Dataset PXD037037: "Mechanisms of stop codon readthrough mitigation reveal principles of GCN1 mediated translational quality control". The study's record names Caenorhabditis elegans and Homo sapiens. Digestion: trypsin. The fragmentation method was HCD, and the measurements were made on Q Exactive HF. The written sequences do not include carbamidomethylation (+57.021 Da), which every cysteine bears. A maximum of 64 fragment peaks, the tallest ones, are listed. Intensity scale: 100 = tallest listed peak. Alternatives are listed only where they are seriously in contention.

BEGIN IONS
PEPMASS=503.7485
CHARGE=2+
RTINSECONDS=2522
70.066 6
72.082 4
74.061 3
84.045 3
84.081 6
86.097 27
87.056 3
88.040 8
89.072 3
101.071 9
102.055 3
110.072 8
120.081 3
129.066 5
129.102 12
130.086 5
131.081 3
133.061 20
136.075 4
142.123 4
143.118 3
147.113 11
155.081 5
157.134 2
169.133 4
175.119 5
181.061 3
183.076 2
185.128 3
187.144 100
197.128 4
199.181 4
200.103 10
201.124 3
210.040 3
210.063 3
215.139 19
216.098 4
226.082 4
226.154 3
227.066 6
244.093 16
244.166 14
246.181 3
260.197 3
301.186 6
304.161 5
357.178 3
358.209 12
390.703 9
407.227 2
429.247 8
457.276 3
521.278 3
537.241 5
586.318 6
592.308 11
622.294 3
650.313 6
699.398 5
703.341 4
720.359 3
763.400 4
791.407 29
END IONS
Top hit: DQIENM[+15.9949]IK 99%
Chemical formula: C41H71N11O16S; Calculated mass: 1005.4801 Da; Precursor mass error: +2.3 ppm; Matched intensity: 29%; Observed mass: 1005.482 Da; Order taken from the database: D1-Q2
Annotation: 84.045 is Imm-E-H2O, 84.081 is Imm-K-NH3, 86.097 is Imm-L/I, 87.056 is Imm-N, 88.040 is a1, 101.071 is Imm-Q, 102.055 is Imm-E, 129.102 is y1-H2O, 130.086 is y1-NH3, 147.113 is y1, 216.098 is a2, 226.082 is b2-H2O, 227.066 is b2-NH3, 244.093 is b2, 260.197 is y2, 357.178 is b3, 407.227 is y3, 457.276 is y4-CH4SO, 521.278 is y4, 586.318 is y5-CH4SO, 650.313 is y5, 763.400 is y6